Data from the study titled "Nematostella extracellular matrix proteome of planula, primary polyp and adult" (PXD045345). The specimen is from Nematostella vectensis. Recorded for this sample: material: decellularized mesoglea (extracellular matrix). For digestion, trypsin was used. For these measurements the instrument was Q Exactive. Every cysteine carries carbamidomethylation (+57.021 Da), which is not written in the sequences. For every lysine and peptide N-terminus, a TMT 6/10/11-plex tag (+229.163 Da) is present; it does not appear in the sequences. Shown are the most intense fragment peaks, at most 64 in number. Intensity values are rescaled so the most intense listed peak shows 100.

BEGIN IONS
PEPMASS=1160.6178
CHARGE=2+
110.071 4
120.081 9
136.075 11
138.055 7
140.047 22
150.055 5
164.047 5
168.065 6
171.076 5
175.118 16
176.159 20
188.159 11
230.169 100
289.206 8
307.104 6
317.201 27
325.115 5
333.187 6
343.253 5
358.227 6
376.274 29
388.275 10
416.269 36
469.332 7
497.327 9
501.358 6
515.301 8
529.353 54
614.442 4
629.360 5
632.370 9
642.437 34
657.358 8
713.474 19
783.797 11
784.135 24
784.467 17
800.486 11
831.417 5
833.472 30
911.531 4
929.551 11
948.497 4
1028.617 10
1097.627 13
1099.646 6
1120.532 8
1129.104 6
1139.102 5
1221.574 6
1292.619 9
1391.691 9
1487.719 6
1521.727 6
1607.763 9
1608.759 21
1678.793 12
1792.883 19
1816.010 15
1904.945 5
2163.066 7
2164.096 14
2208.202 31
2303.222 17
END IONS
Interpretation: SVLLASEVATACQESLVTGR
ID confidence: 0.99
Alternative assignments: none in contention
Monoisotopic mass: 2319.2307 Da
Precursor mass error: -4.2 ppm
Matched intensity: 47%
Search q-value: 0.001
Protein: Inositol 2-dehydrogenase (NEMVEDRAFT_v1g188927, A7SEM3)
Species: Nematostella vectensis
Stretches of unproven order: S6-E7, A11-E14, S15-V17, T18-G19
Labelled peaks:
175.118: y1
333.187: y3
632.370: y6
1120.532: y10
1221.574: y11
1292.619: y12
1391.691: y13
1607.763: y15
1678.793: y16
317.201: b1
416.269: b2
529.353: b3
642.437: b4
713.474: b5
929.551: b7
1028.617: b8
1099.646: b9
911.531: b7-H2O
289.206: a1
388.275: a2
501.358: a3
614.442: a4
230.169: cleaved tag